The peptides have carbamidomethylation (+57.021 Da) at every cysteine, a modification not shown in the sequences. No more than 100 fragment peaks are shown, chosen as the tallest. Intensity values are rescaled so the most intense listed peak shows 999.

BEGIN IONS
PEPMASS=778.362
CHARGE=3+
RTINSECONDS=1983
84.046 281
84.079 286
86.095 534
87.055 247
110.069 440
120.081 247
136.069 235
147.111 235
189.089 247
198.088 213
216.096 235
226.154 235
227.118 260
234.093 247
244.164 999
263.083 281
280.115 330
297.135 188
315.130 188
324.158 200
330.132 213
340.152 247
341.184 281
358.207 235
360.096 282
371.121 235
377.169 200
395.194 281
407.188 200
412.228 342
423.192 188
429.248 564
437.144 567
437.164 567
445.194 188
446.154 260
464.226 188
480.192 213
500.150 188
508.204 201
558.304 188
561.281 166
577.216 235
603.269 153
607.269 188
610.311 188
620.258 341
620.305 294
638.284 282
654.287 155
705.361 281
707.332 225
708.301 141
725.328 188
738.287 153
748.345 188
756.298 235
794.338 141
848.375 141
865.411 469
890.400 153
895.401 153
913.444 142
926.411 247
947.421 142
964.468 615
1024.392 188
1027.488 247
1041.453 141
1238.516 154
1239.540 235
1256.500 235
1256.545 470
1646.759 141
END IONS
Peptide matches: {"NTDGIHSSTNNDIVCFEANPK": 0.98}
Chemical formula: C96H149N29O37S | Share of listed intensity explained: 54% | Precursor neutral mass: 2332.064 Da | Residues whose order the peaks leave open: N1-T2, D3-H6, S8-D12
Fragment assignments:
  84.046 immonium E-H2O
  84.079 immonium K-NH3
  86.095 immonium L/I
  87.055 a1
  110.069 immonium H
  120.081 immonium F
  147.111 y1
  189.089 int. ST
  198.088 b2-H2O
  216.096 b2
  226.154 y2-H2O
  244.164 y2
  315.130 int. EAN
  341.184 y3-NH3
  358.207 y3
  371.121 b4-NH3
  412.228 y4-NH3
  423.192 int. DGIH
  429.248 y4
  437.144 int. CFE
  558.304 y5
  620.258 b6-H2O
  638.284 b6
  705.361 y6
  707.332 b7-H2O
  708.301 b7-NH3
  725.328 b7
  794.338 b8-H2O
  848.375 y15²⁺
  865.411 y7
  895.401 b9-H2O
  947.421 y8-NH3
  964.468 y8
  1238.516 b12-H2O
  1256.500 b12

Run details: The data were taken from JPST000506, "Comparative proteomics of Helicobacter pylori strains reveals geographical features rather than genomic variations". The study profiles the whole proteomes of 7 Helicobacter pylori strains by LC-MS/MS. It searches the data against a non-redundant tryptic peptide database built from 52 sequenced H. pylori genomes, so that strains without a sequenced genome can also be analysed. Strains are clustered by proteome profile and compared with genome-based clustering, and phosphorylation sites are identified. Conditions of this sample: organism: Helicobacter pylori. The proteins had been digested by trypsin.